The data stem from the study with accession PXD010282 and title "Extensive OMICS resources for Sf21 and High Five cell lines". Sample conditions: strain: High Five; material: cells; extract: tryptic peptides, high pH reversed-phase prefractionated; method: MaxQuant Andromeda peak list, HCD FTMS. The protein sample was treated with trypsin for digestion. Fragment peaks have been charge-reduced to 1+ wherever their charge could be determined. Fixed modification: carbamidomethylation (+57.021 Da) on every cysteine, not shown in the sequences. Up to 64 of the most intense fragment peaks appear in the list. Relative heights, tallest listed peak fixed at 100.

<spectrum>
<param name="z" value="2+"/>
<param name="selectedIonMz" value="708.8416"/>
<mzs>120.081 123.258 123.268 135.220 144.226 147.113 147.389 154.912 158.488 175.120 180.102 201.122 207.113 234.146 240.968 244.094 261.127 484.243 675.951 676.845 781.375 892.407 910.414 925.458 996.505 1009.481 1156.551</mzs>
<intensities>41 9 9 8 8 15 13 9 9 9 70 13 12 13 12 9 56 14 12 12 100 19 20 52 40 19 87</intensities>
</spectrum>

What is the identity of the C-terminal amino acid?
K, that is, lysine.

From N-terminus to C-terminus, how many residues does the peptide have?
It has 12 residues.

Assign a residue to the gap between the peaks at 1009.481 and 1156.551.
For a gap of 147.070, the match is phenylalanine (F), with residue mass 147.068.

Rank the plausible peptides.
* IM(ox)FVEPAESYSK (high)

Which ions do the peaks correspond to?
Imm-F 120.081, y(1) 147.113, y(2) 234.146, b(2) 261.127, y(4) 484.243, precursor-CH4SO^2+ 676.845, y(7) 781.375, y(8)-H2O 892.407, y(8) 910.414, y(9) 1009.481, y(10) 1156.551

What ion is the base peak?
Identity of m/z 781.375: y(7) - the last 7 residues (PAESYSK), charge 1+.

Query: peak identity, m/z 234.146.
The peak at m/z 234.146 comes from y(2), that is, the last 2 residues (SK), charge 1+.